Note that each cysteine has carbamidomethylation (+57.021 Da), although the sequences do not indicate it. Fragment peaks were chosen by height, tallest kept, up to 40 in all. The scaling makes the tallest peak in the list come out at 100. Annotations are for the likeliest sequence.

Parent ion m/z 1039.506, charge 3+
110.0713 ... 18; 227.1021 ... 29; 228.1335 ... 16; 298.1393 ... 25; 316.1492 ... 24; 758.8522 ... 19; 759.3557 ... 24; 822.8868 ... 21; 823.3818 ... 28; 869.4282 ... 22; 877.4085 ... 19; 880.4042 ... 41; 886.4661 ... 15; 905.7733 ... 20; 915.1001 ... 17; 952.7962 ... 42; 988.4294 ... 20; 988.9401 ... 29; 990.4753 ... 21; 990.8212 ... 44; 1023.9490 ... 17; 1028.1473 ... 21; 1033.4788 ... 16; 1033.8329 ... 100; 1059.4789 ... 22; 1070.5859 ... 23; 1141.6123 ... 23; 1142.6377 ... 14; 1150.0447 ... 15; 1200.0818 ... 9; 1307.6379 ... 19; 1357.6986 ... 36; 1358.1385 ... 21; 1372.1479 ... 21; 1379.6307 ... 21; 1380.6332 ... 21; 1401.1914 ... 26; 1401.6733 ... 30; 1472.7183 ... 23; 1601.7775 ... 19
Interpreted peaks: 886.4661 [y7], 1070.5859 [y9], 1141.6123 [y10], 1357.6986 [y12], 1472.7183 [y13], 869.4282 [y15++], 1150.0447 [y19++], 1401.1914 [y24++], 316.1492 [b3], 1379.6307 [b12], 758.8522 [b13++], 822.8868 [b14++], 880.4042 [b15++], 988.4294 [b17++], 1023.9490 [b18++], 1059.4789 [b19++], 227.1021 [b2-H2O], 298.1393 [b3-H2O], 1033.4788 [p-H2O+++], 1033.8329 [p-NH3+++], 228.1335 [int. QV], 110.0713 [Imm-H], 759.3557 [b13++ isotope], 823.3818 [b14++ isotope], 1380.6332 [b12 isotope]
Peptide candidates:
1. (ac)-TTASTSQVRQNYHQDSEAAINRQINLE | probable
Modified residues: acetylation on the N-terminus | Formula: C128H206N42O49 | Protein match: Ferritin heavy chain (FTH1, P02794) | Species: Homo sapiens | Observed mass: 3115.496 Da

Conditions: In terms of species, the sample is from Homo sapiens. Experimental condition: method: Q Exactive, LC-MS/MS. Which fragmentation method? HCD.